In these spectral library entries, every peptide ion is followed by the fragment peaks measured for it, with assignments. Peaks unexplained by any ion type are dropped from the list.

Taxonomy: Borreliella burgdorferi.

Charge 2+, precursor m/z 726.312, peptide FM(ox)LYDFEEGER
120.081	348	imm(F)
136.076	174	imm(Y)
158.093	53	y1-17
175.119	209	y1
231.113	126	b2-64
233.132	45	int. M(ox)L-28
261.127	65	int. M(ox)L
295.112	420	b2
344.158	39	y3-17
344.198	42	b3-64
361.184	489	y3
408.197	94	b3
490.228	106	y4
619.269	72	y5
694.313	52	parent-64^2
766.339	401	y6
881.366	447	y7
1044.429	684	y8
1157.513	999	y9
1240.547	42	y10-64
Match confidence: 99%

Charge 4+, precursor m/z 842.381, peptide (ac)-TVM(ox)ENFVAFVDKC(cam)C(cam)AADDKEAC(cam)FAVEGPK
120.081	646	imm(F)
129.102	999	y1-18
226.155	220	y2-18
244.166	329	y2
301.188	745	y3
430.230	608	y4
529.298	159	y5
600.336	304	y6
618.312	129	y11^2
675.824	309	y12^2
747.406	429	y7
830.039	168	y22^3
884.392	314	y16^2
907.435	572	y8
964.408	409	y17^2
964.907	662	y17^2 isotope
978.472	987	y9
1085.964	362	y19^2
1107.517	491	y10
1244.550	153	y22^2
1245.057	309	y22^2 isotope
1350.641	131	y12
1351.642	151	y12 isotope
Match confidence: 90%

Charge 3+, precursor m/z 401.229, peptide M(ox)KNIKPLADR
86.097	29	imm(L/I)
158.093	18	y1-17
175.119	197	y1
183.149	92	int. PL-28
200.140	60	int. NI-28
211.144	43	int. PL
212.140	67	b2-64
228.135	27	int. NI
242.187	18	int. IK
273.120	22	y2-17
276.138	103	b2
282.182	19	int. PLA
286.164	214	y5^2
290.147	27	y2
326.183	60	b3-64
344.157	29	y3-17
350.212	26	y6^2
356.230	22	int. KNI
361.184	249	y3
372.171	25	b3-18
373.155	16	b3-17
379.897	28	parent-64^3
390.181	162	b3
397.209	24	int. PLAD
439.267	52	b4-64
455.263	13	y8-17^2
457.241	13	y4-17
463.776	39	y8^2
474.268	300	y4
484.325	22	int. KNIK
486.240	15	b4-17
503.266	72	b4
527.823	14	y9^2
528.325	15	y9^2 isotope
553.310	22	y5-18
554.295	47	y5-17
571.321	999	y5
699.416	48	y6
812.500	23	y7
Match confidence: 99%

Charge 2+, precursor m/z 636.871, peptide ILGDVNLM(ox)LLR
175.119	176	y1
199.181	662	a2
227.176	224	b2
286.141	106	int. LGD
399.225	74	b4
401.288	40	y3
484.324	65	y4-64
548.325	101	y4
597.412	48	y5-64
661.410	96	y5
711.454	195	y6-64
775.453	239	y6
810.522	204	y7-64
874.520	163	y7
925.547	90	y8-64
982.571	999	y9-64
989.547	69	y8
1046.569	797	y9
1095.654	185	y10-64
1159.653	172	y10
Match confidence: 99%